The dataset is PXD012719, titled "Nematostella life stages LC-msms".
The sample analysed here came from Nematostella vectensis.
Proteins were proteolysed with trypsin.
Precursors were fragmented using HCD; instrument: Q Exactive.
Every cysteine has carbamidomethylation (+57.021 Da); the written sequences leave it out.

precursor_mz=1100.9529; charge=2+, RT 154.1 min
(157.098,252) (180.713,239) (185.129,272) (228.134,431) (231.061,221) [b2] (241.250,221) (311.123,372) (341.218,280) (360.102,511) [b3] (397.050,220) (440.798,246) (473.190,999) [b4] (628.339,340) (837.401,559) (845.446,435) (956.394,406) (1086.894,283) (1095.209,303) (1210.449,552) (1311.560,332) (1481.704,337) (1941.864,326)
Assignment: DDELDDMERDLGDEYGWK (confidence 60%)
Neutral mass: 2199.891 Da